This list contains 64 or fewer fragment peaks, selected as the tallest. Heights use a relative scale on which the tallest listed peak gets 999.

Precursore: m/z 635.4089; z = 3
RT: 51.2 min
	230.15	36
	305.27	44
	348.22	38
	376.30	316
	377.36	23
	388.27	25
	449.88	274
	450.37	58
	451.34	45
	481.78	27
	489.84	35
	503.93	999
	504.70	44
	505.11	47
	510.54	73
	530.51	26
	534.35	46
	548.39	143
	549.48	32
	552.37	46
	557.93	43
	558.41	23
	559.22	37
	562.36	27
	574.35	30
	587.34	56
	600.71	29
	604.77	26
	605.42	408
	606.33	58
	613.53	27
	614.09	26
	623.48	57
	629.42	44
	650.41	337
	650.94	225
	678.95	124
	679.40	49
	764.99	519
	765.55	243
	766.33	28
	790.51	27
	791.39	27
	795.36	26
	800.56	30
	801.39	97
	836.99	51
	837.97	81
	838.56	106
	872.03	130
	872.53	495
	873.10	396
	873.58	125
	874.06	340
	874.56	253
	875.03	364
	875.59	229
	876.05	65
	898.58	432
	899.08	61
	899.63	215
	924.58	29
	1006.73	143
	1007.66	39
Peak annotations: 548.39 is y2 +PK(+304.21), 605.42 is y3 +G, 801.39 is y5 +PV, 898.58 is y6 +P, 449.88 is y6²⁺, 764.99 is y9²⁺ +PTK(+304.21), 376.30 is b1 +(+304.21)-A, 574.35 is b3 +PT, 1006.73 is b4 +K(+304.21), 503.93 is b4²⁺, 552.37 is b5²⁺ +P, 650.41 is b7²⁺ +PV, 678.95 is b8²⁺ +G, 348.22 is a1, 377.36 is b1 13C, 549.48 is y2 13C, 606.33 is y3 13C, 1007.66 is b4 13C
Call: (+304.21)-APTK(+304.21)PPVGPK(+304.21)
P(correct): 99%
Modified residues: a TMTpro tag on the N-terminus, a TMTpro tag on K4 and a TMTpro tag on K10
Theoretical neutral mass: 1903.2077 Da
Explained intensity: 47%
Bonds covered: 6 of 9
Protein match: ELL-associated factor 1 (EAF1, Q96JC9)
Species: Homo sapiens
Measured neutral mass: 1903.205 Da
Residues whose order the peaks leave open: P2-T3, P6-V7, P9-K10

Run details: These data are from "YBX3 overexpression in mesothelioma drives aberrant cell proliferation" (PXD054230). Sample origin: Homo sapiens. Recorded for this sample: material: cultured cells; mixed conditions: mesothelioma patient-derived cell lines 7T, 8T, 13T and healthy primary control cells. Proteins were digested with trypsin. How were the spectra acquired? On Orbitrap Fusion Lumos, using CID. Fragment m/z values are accurate only to about 0.5.